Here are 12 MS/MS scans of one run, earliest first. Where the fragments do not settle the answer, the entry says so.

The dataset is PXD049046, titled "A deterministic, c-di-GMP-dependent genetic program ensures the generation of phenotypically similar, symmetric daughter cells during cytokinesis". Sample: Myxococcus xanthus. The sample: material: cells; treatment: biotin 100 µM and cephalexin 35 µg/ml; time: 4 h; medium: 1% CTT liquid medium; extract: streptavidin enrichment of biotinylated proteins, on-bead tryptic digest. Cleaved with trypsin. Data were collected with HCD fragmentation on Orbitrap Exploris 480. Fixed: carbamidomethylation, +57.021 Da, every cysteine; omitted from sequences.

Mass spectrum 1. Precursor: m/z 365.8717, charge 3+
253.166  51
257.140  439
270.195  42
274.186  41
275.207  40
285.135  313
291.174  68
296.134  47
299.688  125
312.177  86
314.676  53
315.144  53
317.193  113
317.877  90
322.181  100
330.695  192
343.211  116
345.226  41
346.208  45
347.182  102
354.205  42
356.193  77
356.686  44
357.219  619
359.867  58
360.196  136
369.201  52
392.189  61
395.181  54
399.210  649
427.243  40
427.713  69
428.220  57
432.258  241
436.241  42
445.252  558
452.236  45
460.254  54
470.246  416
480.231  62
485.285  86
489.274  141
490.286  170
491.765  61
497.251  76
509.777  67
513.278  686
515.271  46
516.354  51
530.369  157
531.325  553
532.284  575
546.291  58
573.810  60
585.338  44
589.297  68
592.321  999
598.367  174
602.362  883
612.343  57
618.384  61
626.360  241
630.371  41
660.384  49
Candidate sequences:
  IRENIASHR (confident)
Formula: C45H78N18O14
Calculated monoisotopic mass: 1094.5945 Da
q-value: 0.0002
Precursor neutral mass: 1094.593 Da
Residues whose order the peaks leave open: E3-N4, H8-R9
Peak identities: b4 = 513.278 | y3 = 399.210 | b4^2 = 257.140 | y4 = 470.246 | b5 = 626.360 | a5 = 598.367 | prec-17^3 = 360.196 | y2 = 312.177 | a4 = 485.285 | y8^2 = 491.765 | prec-18^3 = 359.867 | b2-17 = 253.166 | ASH internal = 296.134 | y4-18 = 452.236 | b2 = 270.195

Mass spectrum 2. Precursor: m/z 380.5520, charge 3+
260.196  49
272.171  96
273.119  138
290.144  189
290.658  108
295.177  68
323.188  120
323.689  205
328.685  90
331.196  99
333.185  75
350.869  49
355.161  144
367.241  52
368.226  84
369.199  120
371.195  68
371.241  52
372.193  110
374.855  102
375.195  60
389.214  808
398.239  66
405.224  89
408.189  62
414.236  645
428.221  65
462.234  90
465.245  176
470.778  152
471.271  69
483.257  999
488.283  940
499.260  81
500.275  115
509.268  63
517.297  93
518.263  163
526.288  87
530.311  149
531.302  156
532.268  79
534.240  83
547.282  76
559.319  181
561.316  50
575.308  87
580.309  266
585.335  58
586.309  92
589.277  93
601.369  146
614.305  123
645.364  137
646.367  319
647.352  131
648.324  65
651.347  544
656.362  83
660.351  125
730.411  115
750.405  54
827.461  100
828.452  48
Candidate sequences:
  AQLPEAAKPSK (fairly confident)
Formula: C50H86N14O16
Calculated monoisotopic mass: 1138.6346 Da
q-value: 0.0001
Precursor neutral mass: 1138.634 Da
Residues whose order the peaks leave open: A1-Q2, A6-K8, P9-K11
Peak identities: y8^2 = 414.236 | y9^2 = 470.778 | y6 = 601.369 | y7 = 730.411 | y8 = 827.461 | y3 = 331.196 | b8^2 = 405.224 | y10-17^2 = 526.288 | b3-18 = 295.177
Likely co-fragmented peptide: KPAADPAVVDR, charge 3, m/z 380.21; its peaks: y2 = 290.144 | y3 = 389.214 | b5 = 483.257 | y4 = 488.283 | y5 = 559.319 | b6 = 580.309 | b7 = 651.347

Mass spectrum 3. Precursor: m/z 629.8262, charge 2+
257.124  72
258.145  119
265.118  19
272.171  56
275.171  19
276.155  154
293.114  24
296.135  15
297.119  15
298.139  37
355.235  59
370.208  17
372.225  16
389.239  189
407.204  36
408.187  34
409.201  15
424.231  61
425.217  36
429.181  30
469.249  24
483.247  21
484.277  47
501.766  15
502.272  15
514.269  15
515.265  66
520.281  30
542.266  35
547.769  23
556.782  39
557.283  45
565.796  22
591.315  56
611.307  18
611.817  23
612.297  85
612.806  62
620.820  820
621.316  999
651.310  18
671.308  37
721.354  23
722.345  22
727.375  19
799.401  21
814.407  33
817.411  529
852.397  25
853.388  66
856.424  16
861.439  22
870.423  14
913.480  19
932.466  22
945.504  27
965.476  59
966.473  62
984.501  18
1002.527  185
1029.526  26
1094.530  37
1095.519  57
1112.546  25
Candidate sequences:
  QQGKPEAMLEK (confident)
Formula: C53H91N15O18S
Calculated monoisotopic mass: 1257.6387 Da
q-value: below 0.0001
Precursor neutral mass: 1257.638 Da
Residues whose order the peaks leave open: P5-E6
Peak identities: prec-17^2 = 621.316 | prec-18^2 = 620.820 | y7 = 817.411 | y3 = 389.239 | y9 = 1002.527 | y2 = 276.155 | y2-18 = 258.145 | b2 = 257.124 | b8-17 = 853.388 | b9-17 = 966.473 | b4-18 = 424.231 | b9-18 = 965.476 | b10-17 = 1095.519 | y5 = 591.315 | y10-17^2 = 557.283 | b10-18 = 1094.530 | PEAMLE internal = 671.308 | PEA internal = 298.139 | b4-17 = 425.217 | PEAML internal = 542.266 | y4 = 520.281 | PEAM internal = 429.181 | y8 = 945.504 | b8-18 = 852.397 | b10 = 1112.546 | b10-18^2 = 547.769 | b7-18 = 721.354 | b7-17 = 722.345 | y10^2 = 565.796 | b9-18^2 = 483.247 | y7-18 = 799.401 | b6-17 = 651.310 | y4-18 = 502.272 | y9^2 = 501.766 | b3-17 = 297.119 | b3-18 = 296.135 | b8 = 870.423

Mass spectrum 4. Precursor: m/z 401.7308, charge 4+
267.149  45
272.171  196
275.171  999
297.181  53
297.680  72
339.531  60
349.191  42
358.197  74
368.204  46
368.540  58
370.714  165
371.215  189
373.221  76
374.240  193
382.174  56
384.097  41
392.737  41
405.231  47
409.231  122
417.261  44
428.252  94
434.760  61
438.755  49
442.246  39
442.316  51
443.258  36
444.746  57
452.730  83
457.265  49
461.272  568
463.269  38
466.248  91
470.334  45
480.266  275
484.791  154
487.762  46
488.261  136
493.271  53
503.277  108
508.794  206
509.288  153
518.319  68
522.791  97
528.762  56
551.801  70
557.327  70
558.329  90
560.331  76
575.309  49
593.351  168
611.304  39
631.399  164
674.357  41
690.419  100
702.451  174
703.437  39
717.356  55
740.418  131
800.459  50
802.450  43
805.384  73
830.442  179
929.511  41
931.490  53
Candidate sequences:
  TLKVDKDMLVSVAGK (confident)
Formula: C70H126N18O22S
Calculated monoisotopic mass: 1602.9015 Da
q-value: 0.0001
Precursor neutral mass: 1602.894 Da
Residues whose order the peaks leave open: T1-D5, K6-M8, A13-K15
Peak identities: y3 = 275.171 | y5 = 461.272 | y4 = 374.240 | b9^2 = 522.791 | b8^2 = 466.248 | b5 = 557.327 | b8 = 931.490 | y5-18 = 443.258
Likely co-fragmented peptide: EPSFFLAHPR, charge 3, m/z 400.88; its peaks: y2 = 272.171 | y3 = 409.231 | y4 = 480.266 | y5 = 593.351 | y6 = 740.418

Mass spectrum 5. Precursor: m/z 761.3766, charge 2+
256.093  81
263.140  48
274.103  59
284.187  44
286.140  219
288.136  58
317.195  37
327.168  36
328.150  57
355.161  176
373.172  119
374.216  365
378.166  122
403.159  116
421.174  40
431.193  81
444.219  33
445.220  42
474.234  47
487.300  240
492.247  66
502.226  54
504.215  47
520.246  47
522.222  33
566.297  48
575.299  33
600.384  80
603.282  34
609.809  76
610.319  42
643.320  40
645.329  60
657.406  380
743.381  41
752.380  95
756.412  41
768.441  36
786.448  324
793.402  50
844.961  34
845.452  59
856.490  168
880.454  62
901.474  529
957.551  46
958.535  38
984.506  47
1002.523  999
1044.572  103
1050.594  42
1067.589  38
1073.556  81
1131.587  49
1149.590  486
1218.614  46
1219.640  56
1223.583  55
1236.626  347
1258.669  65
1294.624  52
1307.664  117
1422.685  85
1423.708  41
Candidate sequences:
  VDASFTDEGLLGAAR (fairly confident)
Formula: C65H104N18O24
Calculated monoisotopic mass: 1520.7471 Da
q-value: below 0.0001
Precursor neutral mass: 1520.739 Da
Residues whose order the peaks leave open: A13-R15
Peak identities: y10 = 1002.523 | y9 = 901.474 | y11 = 1149.590 | y7 = 657.406 | y4 = 374.216 | y12 = 1236.626 | y8 = 786.448 | y5 = 487.300 | b3 = 286.140 | b4-18 = 355.161 | b4 = 373.172 | y13 = 1307.664 | prec-18^2 = 752.380 | y14 = 1422.685 | DAS-18 internal = 256.093 | y6 = 600.384 | y12-18^2 = 609.809 | a5 = 492.247 | y13-18^2 = 645.329 | DAS internal = 274.103 | b5-18 = 502.226 | y11-18 = 1131.587 | y11-18^2 = 566.297 | b5 = 520.246 | y10-18 = 984.506 | y12-18 = 1218.614 | DASF internal = 421.174 | y3 = 317.195 | y8-18 = 768.441 | b6-18 = 603.282 | y11^2 = 575.299

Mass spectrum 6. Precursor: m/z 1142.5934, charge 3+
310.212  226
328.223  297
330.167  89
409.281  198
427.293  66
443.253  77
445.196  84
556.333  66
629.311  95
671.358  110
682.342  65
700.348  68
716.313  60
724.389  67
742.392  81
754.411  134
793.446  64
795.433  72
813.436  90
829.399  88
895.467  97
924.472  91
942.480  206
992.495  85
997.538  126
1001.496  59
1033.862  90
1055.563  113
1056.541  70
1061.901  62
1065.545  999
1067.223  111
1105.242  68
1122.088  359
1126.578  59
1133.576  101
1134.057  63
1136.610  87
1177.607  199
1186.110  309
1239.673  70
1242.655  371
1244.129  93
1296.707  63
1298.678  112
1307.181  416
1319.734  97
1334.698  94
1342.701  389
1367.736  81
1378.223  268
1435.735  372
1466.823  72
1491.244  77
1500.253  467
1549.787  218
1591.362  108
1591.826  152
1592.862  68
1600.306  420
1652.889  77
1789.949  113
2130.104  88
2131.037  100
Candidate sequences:
  IITVEDAAELQLPQDHWVQLESRPPNLEGK (confident)
Formula: C152H241N41O49
Calculated monoisotopic mass: 3424.7627 Da
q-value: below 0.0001
Precursor neutral mass: 3424.758 Da
Residues whose order the peaks leave open: P13-D15, S22-R23, P24-K30
Peak identities: y18^2 = 1065.545 | y26^2 = 1500.253 | y28^2 = 1600.306 | y22^2 = 1307.181 | y23^2 = 1342.701 | y25^2 = 1435.735 | y21^2 = 1242.655 | y19^2 = 1122.088 | y20^2 = 1186.110 | b3 = 328.223 | y24^2 = 1378.223 | b3-18 = 310.212 | y27^2 = 1549.787 | b9 = 942.480 | y20-17^2 = 1177.607 | b4-18 = 409.281 | y7 = 754.411 | y9 = 997.538 | y15 = 1789.949 | b10 = 1055.563 | y22-17^2 = 1298.678 | b6 = 671.358 | y15^2 = 895.467 | b9-18 = 924.472 | b8 = 813.436 | TVE internal = 330.167 | y18 = 2130.104 | prec-18^3 = 1136.610 | TVED internal = 445.196 | b7 = 742.392 | y12 = 1367.736 | y26-18^2 = 1491.244 | y14 = 1652.889 | ITVE internal = 443.253 | y13 = 1466.823 | b8-18 = 795.433 | y11 = 1239.673 | y18-18^2 = 1056.541 | b7-18 = 724.389 | b4 = 427.293 | b5 = 556.333 | b12 = 1296.707 | y10 = 1126.578

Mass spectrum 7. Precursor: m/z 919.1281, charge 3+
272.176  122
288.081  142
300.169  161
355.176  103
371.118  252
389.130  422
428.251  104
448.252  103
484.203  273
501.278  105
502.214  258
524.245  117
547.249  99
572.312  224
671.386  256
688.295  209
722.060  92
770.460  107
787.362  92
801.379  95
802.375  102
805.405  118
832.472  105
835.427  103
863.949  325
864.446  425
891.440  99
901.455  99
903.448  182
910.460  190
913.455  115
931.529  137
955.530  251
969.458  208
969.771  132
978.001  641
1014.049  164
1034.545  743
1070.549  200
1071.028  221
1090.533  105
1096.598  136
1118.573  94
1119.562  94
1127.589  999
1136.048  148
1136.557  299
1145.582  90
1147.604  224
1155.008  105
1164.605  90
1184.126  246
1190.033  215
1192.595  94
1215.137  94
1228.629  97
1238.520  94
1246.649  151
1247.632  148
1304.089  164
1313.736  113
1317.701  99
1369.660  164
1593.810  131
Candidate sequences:
  DGDTLWLDLGSGAHAVTDVTFRPPSK (fairly confident)
Formula: C122H187N33O40
Calculated monoisotopic mass: 2754.3613 Da
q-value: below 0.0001
Precursor neutral mass: 2754.362 Da
Residues whose order the peaks leave open: D1-D3, D8-L9, S11-H14, A15-V16, T17-D18, T20-R22, P23-K26
Peak identities: y21^2 = 1127.589 | y20^2 = 1034.545 | y19^2 = 978.001 | y17^2 isotope = 864.446 | b4 = 389.130 | y17^2 = 863.949 | b5-18 = 484.203 | b5 = 502.214 | b4-18 = 371.118 | y22^2 = 1184.126 | y10 = 1147.604 | b6 = 688.295 | LW internal = 300.169 | b3 = 288.081 | y8 = 931.529 | LW-28 internal = 272.176 | prec-17^3 = 913.455 | y7 = 832.472 | y4 = 428.251 | y16^2 = 835.427 | y12 = 1317.701 | b7 = 801.379 | y21-18^2 = 1118.573

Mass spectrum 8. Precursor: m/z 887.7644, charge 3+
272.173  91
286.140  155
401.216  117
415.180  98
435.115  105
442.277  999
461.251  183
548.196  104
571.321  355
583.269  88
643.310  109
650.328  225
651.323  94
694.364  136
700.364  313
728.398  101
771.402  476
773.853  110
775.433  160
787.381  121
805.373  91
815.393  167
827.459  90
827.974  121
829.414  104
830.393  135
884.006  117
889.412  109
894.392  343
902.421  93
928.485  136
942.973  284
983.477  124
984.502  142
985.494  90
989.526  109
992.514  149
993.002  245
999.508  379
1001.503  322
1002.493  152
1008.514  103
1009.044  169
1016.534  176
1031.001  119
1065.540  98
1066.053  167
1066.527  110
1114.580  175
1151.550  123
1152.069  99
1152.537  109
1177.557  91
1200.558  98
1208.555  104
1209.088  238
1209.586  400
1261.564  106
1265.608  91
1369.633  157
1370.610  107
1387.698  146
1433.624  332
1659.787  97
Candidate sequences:
  MIDGNFVIDAVTHAYNLHPTNYR (fairly confident)
Formula: C119H177N33O35S
Calculated monoisotopic mass: 2660.2806 Da
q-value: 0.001
Precursor neutral mass: 2660.271 Da
Residues whose order the peaks leave open: G4-N5, I8-A14, Y15-L17, P19-R23
Peak identities: y21^2 isotope = 1209.586 | y16^2 = 942.973 | y21^2 = 1209.088 | y5 = 650.328 | b15-18^2 = 815.393 | y18^2 = 1066.053 | y17^2 = 992.514 | y20^2 = 1151.550 | y6 = 787.381 | y21-17^2 = 1200.558 | y9 = 1177.557 | y22^2 = 1265.608
Likely co-fragmented peptide: SVIGDEPFGVLLGDDM(ox)IDAEEPGIR, charge 3, m/z 887.43; its peaks: y4 = 442.277 | y5 = 571.321 | y6 = 700.364 | y7 = 771.402 | b9 = 902.421 | y9 = 999.508 | b11 = 1114.580 | y13 = 1433.624 | y15 = 1659.787

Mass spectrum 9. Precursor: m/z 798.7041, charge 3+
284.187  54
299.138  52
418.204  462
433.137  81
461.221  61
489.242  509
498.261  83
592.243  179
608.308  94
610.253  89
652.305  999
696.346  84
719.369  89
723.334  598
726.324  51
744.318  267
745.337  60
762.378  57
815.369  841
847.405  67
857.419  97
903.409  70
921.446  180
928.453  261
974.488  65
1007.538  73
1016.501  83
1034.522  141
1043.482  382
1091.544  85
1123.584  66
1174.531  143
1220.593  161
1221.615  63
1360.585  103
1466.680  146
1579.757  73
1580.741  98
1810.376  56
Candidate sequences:
  DPYSFLPTLGEMDLYYAGEGR (confident)
Formula: C109H156N24O35S
Calculated monoisotopic mass: 2393.0886 Da
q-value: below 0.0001
Precursor neutral mass: 2393.090 Da
Residues whose order the peaks leave open: D1-F5, P7-T8, G18-R21
Peak identities: y6 = 652.305 | y7 = 815.369 | b6 = 723.334 | y5 = 489.242 | y4 = 418.204 | y9 = 1043.482 | y8 = 928.453 | b8 = 921.446 | b5-18 = 592.243 | b11 = 1220.593 | y10 = 1174.531 | b9 = 1034.522 | y12 = 1360.585 | PYSFL internal = 608.308 | b5 = 610.253 | b10 = 1091.544 | b9-18 = 1016.501 | PTLGE internal = 498.261 | GEMD internal = 433.137 | b14 = 1579.757

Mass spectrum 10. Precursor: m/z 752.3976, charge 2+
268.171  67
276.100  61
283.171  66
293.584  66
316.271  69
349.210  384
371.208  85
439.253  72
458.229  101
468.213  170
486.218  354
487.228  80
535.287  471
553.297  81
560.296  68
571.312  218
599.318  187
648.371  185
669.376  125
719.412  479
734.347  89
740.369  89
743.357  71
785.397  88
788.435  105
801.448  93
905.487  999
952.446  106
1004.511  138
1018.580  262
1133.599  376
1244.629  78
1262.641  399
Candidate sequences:
  AGIEDIWALWTTK (confident)
Formula: C71H106N16O20
Calculated monoisotopic mass: 1502.7769 Da
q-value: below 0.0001
Precursor neutral mass: 1502.781 Da
Residues whose order the peaks leave open: A1-I3, T11-K13
Peak identities: y7 = 905.487 | y6 = 719.412 | y4 = 535.287 | y10 = 1262.641 | y3 = 349.210 | y9 = 1133.599 | b5 = 486.218 | y8 = 1018.580 | y5 = 648.371 | b5-18 = 468.213 | IWA internal = 371.208 | y10-18 = 1244.629

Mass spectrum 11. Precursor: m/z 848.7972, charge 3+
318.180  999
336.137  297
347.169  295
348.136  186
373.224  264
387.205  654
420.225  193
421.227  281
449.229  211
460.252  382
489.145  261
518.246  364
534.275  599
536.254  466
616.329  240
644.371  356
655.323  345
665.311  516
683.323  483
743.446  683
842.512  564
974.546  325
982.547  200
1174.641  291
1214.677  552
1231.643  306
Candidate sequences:
  SNQLAHPLIAEGVGSDIVVALLGDR (fairly confident)
Formula: C111H186N32O36
Calculated monoisotopic mass: 2543.3708 Da
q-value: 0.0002
Precursor neutral mass: 2543.370 Da
Residues whose order the peaks leave open: S1-I9, A10-E11, G14-I17, A20-L21, G23-R25
Peak identities: y7 = 743.446 | y8 = 842.512 | y12 = 1214.677 | y4 = 460.252 | y6 = 644.371 | b9 = 974.546 | b12 = 1231.643 | y3 = 347.169 | b11 = 1174.641 | b12^2 = 616.329

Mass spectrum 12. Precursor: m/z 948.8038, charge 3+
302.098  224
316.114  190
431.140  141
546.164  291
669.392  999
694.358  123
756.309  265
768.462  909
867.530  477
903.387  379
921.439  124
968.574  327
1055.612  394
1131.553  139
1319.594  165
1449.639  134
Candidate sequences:
  DDAEDPIFSDTLELDLSTVVPSLAGPK (tentative)
  DDAEDPLFSDTLELDLSTVVPSLAGPK (tentative)
Precursor neutral mass: 2843.390 Da
Peak identities, taking the likeliest candidate: y7 = 669.392 | y8 = 768.462 | y9 = 867.530 | y11 = 1055.612 | y10 = 968.574 | b5 = 546.164 | b7 = 756.309 | b3 = 302.098 | DAE internal = 316.114 | b4 = 431.140